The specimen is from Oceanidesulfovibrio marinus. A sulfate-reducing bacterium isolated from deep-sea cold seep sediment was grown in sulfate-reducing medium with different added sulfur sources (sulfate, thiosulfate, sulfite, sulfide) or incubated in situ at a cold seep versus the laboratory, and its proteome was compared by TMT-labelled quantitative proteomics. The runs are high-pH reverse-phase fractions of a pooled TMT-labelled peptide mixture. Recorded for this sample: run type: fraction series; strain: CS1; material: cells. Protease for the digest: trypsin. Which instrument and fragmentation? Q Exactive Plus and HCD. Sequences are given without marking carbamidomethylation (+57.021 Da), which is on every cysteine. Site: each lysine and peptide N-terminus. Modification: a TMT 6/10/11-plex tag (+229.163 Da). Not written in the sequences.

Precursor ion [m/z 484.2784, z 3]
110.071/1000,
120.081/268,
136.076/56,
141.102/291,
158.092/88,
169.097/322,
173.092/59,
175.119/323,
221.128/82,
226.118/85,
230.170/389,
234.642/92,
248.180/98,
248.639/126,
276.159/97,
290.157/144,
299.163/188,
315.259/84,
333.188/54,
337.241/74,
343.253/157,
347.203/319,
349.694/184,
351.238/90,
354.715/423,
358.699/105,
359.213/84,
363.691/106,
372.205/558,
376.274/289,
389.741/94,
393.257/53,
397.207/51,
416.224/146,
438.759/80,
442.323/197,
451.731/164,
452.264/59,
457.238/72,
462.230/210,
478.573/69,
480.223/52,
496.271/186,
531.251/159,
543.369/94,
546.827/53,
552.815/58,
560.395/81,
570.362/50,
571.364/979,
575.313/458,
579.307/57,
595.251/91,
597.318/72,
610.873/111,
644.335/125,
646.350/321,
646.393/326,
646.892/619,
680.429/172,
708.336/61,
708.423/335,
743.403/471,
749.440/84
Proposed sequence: IVEHPALDATR
Est. probability: 99%
Modified residues: only the fixed ones
Molecular formula: C61[13C]4H108N17[15N]O19
Precursor mass error: -0.6 ppm
Cleavages seen: 9 of 10
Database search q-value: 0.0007
Explained peaks:
110.071/1000 = H immonium,
120.081/268 = unassigned,
136.076/56 = unassigned,
141.102/291 = internal-PA-28,
158.092/88 = y1-17,
169.097/322 = internal-PA,
173.092/59 = internal-AT,
175.119/323 = y1,
221.128/82 = unassigned,
226.118/85 = unassigned,
230.170/389 = cleaved tag,
234.642/92 = unassigned,
248.180/98 = unassigned,
248.639/126 = unassigned,
276.159/97 = unassigned,
290.157/144 = unassigned,
299.163/188 = unassigned,
315.259/84 = a1,
333.188/54 = unassigned,
337.241/74 = unassigned,
343.253/157 = b1,
347.203/319 = y3,
349.694/184 = unassigned,
351.238/90 = unassigned,
354.715/423 = b4(2+),
358.699/105 = unassigned,
359.213/84 = unassigned,
363.691/106 = y7-17(2+),
372.205/558 = y7(2+),
376.274/289 = unassigned,
389.741/94 = unassigned,
393.257/53 = unassigned,
397.207/51 = internal-PALD,
416.224/146 = unassigned,
438.759/80 = b6(2+),
442.323/197 = b2,
451.731/164 = unassigned,
452.264/59 = unassigned,
457.238/72 = unassigned,
462.230/210 = y4,
478.573/69 = unassigned,
480.223/52 = unassigned,
496.271/186 = unassigned,
531.251/159 = unassigned,
543.369/94 = a3,
546.827/53 = unassigned,
552.815/58 = b8(2+),
560.395/81 = unassigned,
570.362/50 = unassigned,
571.364/979 = b3,
575.313/458 = y5,
579.307/57 = unassigned,
595.251/91 = unassigned,
597.318/72 = unassigned,
610.873/111 = unassigned,
644.335/125 = unassigned,
646.350/321 = y6,
646.393/326 = unassigned,
646.892/619 = unassigned,
680.429/172 = a4,
708.336/61 = unassigned,
708.423/335 = b4,
743.403/471 = y7,
749.440/84 = unassigned